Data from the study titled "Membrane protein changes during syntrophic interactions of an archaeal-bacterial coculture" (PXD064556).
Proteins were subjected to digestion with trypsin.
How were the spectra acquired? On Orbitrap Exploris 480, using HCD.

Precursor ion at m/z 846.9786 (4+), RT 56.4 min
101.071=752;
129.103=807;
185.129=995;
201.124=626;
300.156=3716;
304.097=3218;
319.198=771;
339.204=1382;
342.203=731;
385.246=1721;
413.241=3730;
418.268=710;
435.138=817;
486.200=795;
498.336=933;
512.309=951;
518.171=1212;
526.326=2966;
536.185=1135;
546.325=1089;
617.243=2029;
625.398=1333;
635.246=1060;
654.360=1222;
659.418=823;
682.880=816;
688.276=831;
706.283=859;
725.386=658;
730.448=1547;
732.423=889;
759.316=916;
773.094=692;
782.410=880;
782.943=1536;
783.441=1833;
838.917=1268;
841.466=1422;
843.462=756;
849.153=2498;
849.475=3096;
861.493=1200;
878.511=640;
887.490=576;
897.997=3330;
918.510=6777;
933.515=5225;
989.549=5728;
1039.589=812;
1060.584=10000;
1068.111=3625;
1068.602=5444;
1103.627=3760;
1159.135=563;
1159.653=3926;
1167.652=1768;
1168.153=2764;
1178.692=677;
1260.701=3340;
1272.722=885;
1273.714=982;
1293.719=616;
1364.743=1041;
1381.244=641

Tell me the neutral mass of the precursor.
The expression (m/z − 1.00728) × 4 evaluates to 3383.885 Da.

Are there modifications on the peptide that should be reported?
Nope.

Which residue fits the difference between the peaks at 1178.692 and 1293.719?
The difference is 115.027, which corresponds to aspartate (D), residue mass 115.027.

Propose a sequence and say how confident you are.
LADLIVTDPLQAGVIAVMTVADTAKFDITKVR - near certain, 99%

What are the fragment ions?
y17++	933.515
y21++	1103.627
b4	413.241
b3	300.156
y20++	1068.111
y16++	897.997
b5	526.326
y22++ 13C	1168.153
y14++ 13C	783.441
y22++	1167.652
a4	385.246
y14++	782.943
b8	841.466
internal-PLQ	339.204
b6	625.398
y7-NH3	861.493
y12	1364.743
b2	185.129
y13++	732.423
y24++	1272.722
y12++	682.880
y19++	1039.589
immonium Q	101.071
internal-DLI	342.203
y10	1178.692
y7	878.511
y11	1293.719
y22-NH3++	1159.135

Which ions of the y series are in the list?
y7, y10, y11, y12, y13, y14, y16, y17, y19, y20, y21, y22 and y24.

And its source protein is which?
ACT domain-containing protein (ehbQ, Q6M071, Methanococcus maripaludis), residues 182 to 213.